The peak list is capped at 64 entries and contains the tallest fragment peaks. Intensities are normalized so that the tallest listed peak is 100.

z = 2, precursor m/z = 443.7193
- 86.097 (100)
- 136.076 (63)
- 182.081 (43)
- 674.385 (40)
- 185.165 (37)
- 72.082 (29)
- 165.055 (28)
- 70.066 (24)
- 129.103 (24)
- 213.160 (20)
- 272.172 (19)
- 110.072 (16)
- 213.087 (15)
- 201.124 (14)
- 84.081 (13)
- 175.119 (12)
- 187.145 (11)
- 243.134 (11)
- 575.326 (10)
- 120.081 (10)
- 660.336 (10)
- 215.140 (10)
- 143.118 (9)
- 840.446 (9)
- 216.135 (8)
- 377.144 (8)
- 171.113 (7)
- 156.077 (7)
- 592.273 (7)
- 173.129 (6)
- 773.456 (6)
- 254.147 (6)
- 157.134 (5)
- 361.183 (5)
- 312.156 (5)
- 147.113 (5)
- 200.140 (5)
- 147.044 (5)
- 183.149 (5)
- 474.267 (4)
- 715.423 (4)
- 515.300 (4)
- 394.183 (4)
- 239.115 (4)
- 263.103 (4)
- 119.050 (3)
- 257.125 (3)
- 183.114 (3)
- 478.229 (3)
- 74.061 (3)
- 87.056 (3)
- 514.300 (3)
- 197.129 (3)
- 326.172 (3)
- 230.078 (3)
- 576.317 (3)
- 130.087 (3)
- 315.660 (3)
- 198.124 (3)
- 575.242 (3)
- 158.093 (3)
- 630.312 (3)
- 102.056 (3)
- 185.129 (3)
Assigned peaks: 182.081 y1, 216.135 b2, 478.229 b4, 592.273 b5, 198.124 b2-H2O, 575.242 b5-NH3, 377.144 int. FDN, 84.081 imm. K-NH3, 86.097 imm. L/I, 87.056 imm. N, 120.081 imm. F, 136.076 imm. Y
Plausible peptides:
1) SKFDNLY	0.55
2) none of these	0.45

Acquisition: organism=Sordaria macrospora. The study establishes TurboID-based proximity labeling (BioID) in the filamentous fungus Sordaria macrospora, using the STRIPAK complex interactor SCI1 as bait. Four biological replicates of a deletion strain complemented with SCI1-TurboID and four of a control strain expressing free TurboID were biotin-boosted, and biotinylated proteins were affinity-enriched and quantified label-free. The sample: material: mycelium; medium: Sordaria Westergaard's medium with 50 nM biotin and 40 mg/L arginine; time: 4 days growth; treatment: biotin boost 10 µM, 30 min; extract: biotin affinity purification (Strep-Tactin). Cleavage enzyme: trypsin. Tandem mass spectra were obtained on Q Exactive HF. Fragment m/z values are singly charged equivalents where a charge could be assigned, and as recorded otherwise.